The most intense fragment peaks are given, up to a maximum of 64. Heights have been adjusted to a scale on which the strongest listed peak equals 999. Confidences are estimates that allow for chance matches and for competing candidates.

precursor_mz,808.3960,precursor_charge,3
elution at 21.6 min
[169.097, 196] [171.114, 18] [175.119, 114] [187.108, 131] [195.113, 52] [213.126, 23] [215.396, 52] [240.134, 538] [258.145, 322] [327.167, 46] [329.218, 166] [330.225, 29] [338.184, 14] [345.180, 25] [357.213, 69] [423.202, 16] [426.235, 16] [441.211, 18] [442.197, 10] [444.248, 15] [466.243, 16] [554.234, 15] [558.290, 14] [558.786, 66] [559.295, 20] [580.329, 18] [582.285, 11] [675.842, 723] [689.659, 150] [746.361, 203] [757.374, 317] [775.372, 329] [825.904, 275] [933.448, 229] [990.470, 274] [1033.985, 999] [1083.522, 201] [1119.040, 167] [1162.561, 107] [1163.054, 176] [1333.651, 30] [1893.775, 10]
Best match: VSAVSNSQHYPHRGSGGVHQYR [99%]
PTMs: none
Elemental formula: C103H155N37O32
Calculated monoisotopic mass: 2422.1639 Da
Error: +0.9 ppm
Matched intensity: 92%
Cleavages seen: 13 of 21
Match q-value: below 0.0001
Protein match: Histone-lysine N-methyltransferase SETD5 (Setd5, Q5XJV7)
Location: 1404-1425
Species: Mus musculus
Assigned peaks: 169.10 = b2-H2O | 171.11 = int. AV | 175.12 = y1 | 187.11 = b2 | 240.13 = b3-H2O | 258.15 = b3 | 329.22 = a4 | 338.18 = y2 | 345.18 = int. SAVS | 357.21 = b4 | 426.24 = b5-H2O | 444.25 = b5 | 466.24 = y3 | 558.29 = b6 | 558.79 = y10^2+ | 675.84 = y12^2+ | 746.36 = y20^3+ | 757.37 = y13^2+ | 775.37 = y21^3+ | 825.90 = y14^2+ | 933.45 = y16^2+ | 990.47 = y17^2+ | 1033.99 = y18^2+ | 1083.52 = y19^2+ | 1119.04 = y20^2+ | 1162.56 = y21^2+ | 1163.05 = y21^2+ iso1 | 1333.65 = y12-NH3

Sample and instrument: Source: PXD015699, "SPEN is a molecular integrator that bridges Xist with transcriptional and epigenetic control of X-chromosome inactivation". The sample was obtained from Mus musculus. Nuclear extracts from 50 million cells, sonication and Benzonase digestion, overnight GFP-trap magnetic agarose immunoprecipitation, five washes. Experimental condition: material: nuclear extract; extract: GFP-trap immunoprecipitate. Enzymatic digestion was performed using trypsin. Tandem mass spectra were obtained on Q Exactive HF-X by means of HCD fragmentation.